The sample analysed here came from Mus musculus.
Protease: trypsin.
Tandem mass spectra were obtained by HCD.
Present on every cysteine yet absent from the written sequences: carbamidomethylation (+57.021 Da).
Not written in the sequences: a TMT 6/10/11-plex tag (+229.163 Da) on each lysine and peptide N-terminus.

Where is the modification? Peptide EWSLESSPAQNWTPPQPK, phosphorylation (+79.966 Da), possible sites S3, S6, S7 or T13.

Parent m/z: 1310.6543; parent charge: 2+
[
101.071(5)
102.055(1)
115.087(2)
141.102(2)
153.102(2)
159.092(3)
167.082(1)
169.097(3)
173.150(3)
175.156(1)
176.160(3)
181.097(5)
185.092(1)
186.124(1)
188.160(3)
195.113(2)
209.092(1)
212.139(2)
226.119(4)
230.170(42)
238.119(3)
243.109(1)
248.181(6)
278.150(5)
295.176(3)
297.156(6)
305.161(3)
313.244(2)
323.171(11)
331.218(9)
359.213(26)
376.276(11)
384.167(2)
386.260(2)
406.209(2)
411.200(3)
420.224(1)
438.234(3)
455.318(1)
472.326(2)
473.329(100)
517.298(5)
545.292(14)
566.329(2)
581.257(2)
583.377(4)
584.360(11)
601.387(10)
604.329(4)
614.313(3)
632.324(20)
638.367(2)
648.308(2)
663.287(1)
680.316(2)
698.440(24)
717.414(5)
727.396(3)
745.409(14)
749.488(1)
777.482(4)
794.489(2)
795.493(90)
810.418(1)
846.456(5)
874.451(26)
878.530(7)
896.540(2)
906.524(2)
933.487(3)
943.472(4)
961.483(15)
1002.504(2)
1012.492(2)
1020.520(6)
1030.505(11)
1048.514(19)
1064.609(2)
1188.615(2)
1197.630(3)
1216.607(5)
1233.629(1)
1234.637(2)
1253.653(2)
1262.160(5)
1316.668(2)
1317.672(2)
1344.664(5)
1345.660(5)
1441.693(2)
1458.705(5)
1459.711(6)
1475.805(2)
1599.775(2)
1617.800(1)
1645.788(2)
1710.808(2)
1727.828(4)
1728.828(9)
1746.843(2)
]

The modification must be on T13, not on S7, to fit b7 at 1048.514, b10 at 1344.664 and b11 at 1458.705. Looking at b6 at 961.483, b7 at 1048.514 and b11 at 1458.705, the match is with T13, not with S6. The observation of b3 at 632.324, b5 at 874.451 and b7 at 1048.514 is consistent with T13 and inconsistent with S3. The modification lies on T13, hence EWSLESSPAQNWT(ph)PPQPK.

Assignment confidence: 99%
Peaks accounted for:
376.276: y1 +K
473.329: y2 +P
601.387: y3 +Q
698.440: y4 +P
795.493: y5 +P
1746.843: y13
359.213: b1 +E
545.292: b2 +W
632.324: b3 +S
745.409: b4 +L
874.451: b5 +E
961.483: b6 +S
1048.514: b7 +S
1216.607: b9 +PA
1344.664: b10 +Q
1458.705: b11 +N
455.318: y2-H2O
583.377: y3-H2O
584.360: y3-NH3
878.530: y6-H3PO4
1064.609: y7-H3PO4
1728.828: y13-H2O
614.313: b3-H2O
727.396: b4-H2O
943.472: b6-H2O
1030.505: b7-H2O
1441.693: b11-NH3
1727.828: b13-H3PO4
331.218: a1
517.298: a2
604.329: a3
717.414: a4
846.456: a5
933.487: a6
1020.520: a7
1188.615: a9
1316.668: a10
141.102: int PA-CO
167.082: int SP-H2O
169.097: int PA
185.092: int SP
195.113: int PP
226.119: int PQ
243.109: int QN
297.156: int PAQ
323.171: int PPQ
411.200: int PAQN
420.224: int PPQP
101.071: imm Q
102.055: imm E
159.092: imm W
230.170: whole tag
1317.672: a10 M+1
1345.660: b10 M+1
1459.711: b11 M+1